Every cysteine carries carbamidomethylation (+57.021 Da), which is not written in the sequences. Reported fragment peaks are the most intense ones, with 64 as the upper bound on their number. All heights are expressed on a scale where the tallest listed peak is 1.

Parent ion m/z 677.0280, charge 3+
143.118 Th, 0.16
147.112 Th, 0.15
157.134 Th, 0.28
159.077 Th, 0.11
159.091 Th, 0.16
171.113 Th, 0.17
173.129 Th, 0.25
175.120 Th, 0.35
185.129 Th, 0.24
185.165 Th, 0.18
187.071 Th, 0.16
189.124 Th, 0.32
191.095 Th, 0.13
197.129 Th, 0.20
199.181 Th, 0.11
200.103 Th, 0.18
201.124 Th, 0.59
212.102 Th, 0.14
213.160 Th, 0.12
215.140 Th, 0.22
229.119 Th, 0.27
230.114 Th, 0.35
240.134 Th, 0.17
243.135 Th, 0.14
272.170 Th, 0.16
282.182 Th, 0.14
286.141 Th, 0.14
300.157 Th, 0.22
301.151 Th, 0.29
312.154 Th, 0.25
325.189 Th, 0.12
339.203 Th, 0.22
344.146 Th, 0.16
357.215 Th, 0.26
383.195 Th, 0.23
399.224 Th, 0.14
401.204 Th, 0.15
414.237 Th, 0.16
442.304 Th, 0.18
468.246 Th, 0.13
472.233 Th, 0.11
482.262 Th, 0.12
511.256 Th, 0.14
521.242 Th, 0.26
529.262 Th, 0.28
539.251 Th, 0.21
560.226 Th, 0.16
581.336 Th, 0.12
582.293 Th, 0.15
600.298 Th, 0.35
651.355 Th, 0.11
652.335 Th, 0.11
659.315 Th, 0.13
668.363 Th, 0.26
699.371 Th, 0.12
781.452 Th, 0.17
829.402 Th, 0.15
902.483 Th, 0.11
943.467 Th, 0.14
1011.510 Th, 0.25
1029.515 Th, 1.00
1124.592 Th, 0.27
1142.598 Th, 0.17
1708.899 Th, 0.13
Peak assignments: 189.12 [y2 +LG], 201.12 [b2 +LS], 357.22 [b4 +VG], 1029.52 [b10], 1142.60 [b11 +L], 171.11 [y2-H2O], 699.37 [y7-H2O], 282.18 [b3-H2O], 339.20 [b4-H2O], 581.34 [b6-H2O], 668.36 [b7-H2O], 781.45 [b8-H2O], 1011.51 [b10-H2O], 1124.59 [b11-H2O], 173.13 [a2], 286.14 [int(VAD)], 300.16 [int(GIE)], 301.15 [int(TQA)], 344.15 [int(IDD)], 399.22 [int(VGIE)], 401.20 [int(ADLT)], 414.24 [int(LTQA)]
Peptide matches:
#1 LSVGIESIDDLVADLTQALG | 0.90
Modifications: none | Formula: C88H149N21O33 | Share of listed intensity explained: 42% | Backbone bonds with an ion: 5 of 19 | Residues the ladder does not order: L1-S2, V3-G4, I5-D10, V12-A18, L19-G20

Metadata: This one is from Streptomyces rimosus subsp. rimosus. Conditions of this sample: material: cells. Protease for the digest: trypsin. Data were collected on Q Exactive HF. Multiply charged fragments may be listed at their singly charged m/z, since the data were charge-deconvoluted.